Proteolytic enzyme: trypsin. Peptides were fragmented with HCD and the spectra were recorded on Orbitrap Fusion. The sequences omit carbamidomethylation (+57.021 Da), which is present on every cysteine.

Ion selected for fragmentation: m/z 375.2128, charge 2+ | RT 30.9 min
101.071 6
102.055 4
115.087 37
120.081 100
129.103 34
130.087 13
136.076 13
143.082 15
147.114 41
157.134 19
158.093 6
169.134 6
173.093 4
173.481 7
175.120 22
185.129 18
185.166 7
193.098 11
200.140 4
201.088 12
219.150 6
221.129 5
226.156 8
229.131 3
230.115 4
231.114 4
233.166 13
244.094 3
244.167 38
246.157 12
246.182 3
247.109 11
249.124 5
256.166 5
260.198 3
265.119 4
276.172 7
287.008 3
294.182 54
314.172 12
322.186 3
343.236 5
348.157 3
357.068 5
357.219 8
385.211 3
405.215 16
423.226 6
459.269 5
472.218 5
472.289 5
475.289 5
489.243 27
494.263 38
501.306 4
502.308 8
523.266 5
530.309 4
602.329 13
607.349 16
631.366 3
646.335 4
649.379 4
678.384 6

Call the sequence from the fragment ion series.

The precursor sits at m/z 375.2128 with charge 2+, so the neutral mass is 748.411 Da.

y series (read from the C-terminus; start 19.018, water plus a proton):
y1 147.114: +128.096 = K
y2 294.182: +147.068 = F
y3 423.226: +129.044 = E
y4 494.263: +71.037 = A
y5 607.349: +113.086 = L/I
y6 678.384: +71.035 = A
Between the last y ion and the whole peptide (MH+): 71.03 = A

b ions read from the N-terminal end; the starting point is a proton (1.007):
b2 143.082: +142.075 = a mass that would fit A + A
b3 256.166: +113.084 = L/I

AAIAEFK is the matched peptide, and its calculated mass is 748.412 Da. The mass differences alone cannot distinguish L from I.

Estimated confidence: 99%
Interpreted peaks:
ion	m/z
y1	147.114
y2	294.182
y3	423.226
y4	494.263
y5	607.349
y6	678.384
b2	143.082
b3	256.166
y1-H2O	129.103
y1-NH3	130.087
y2-H2O	276.172
y3-H2O	405.215
a2	115.087
int AI-CO	157.134
int AE-CO	173.093
int AI	185.129
int AE	201.088
int IAE	314.172
int AEF	348.157
int AIAE	385.211
imm E	102.055
imm F	120.081